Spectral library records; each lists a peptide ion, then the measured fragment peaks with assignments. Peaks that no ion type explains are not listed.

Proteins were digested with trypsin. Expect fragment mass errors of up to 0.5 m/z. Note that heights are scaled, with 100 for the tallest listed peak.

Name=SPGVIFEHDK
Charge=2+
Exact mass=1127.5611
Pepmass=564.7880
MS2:
mz[945.5] = 16 <y_8+i>
mz[944.5] = 35 <y_8>
mz[888.5] = 8 <y_7+i>
mz[887.5] = 11 <y_7>
mz[868.6] = 7 <b_8+i>
mz[867.6] = 10 <b_8>
mz[789.5] = 21 <y_6+i>
mz[788.5] = 100 <y_6>
mz[771.5] = 12 <y_6-17>
mz[675.4] = 40 <y_5>
mz[555.7] = 99 <prec-18^2>
mz[529.3] = 9 <y_4+i>
mz[528.1] = 21 <y_4>
mz[472.7] = 37 <y_8^2>
mz[454.4] = 12 <b_5>
mz[444.5] = 7 <y_7^2>
mz[399.4] = 8 <y_3>
mz[395.1] = 13 <y_6^2>
mz[341.4] = 26 <b_4>
mz[323.3] = 10 <b_4-18>
mz[313.3] = 26 <a_4>
mz[242.2] = 9 <b_3>
How sure: 0.99